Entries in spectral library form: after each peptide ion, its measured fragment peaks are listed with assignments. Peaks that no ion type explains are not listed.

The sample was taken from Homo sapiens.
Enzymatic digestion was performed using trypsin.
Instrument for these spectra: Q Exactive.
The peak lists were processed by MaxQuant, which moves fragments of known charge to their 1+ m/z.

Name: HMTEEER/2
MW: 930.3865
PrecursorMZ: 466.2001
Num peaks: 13
158.092 21 y1-NH3
175.119 197 y1
241.112 115 a2
269.106 466 b2
286.152 18 y2-H2O
304.161 230 y2
433.206 71 y3
457.197 84 p-H2O(2+)
562.250 69 y4
628.239 27 b5
663.293 887 y5
776.329 36 y6-H2O
794.334 999 y6
Certainty: confident

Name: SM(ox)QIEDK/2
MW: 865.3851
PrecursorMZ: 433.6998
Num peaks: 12
147.112 290 y1
171.076 529 b2-CH4SO
235.075 184 b2
262.140 779 y2
363.133 242 b3
373.170 253 y3-H2O
391.181 219 y3
401.700 296 p-CH4SO(2+)
504.269 309 y4
614.315 257 y5-H2O
615.299 999 y5-NH3
632.323 291 y5
Certainty: confident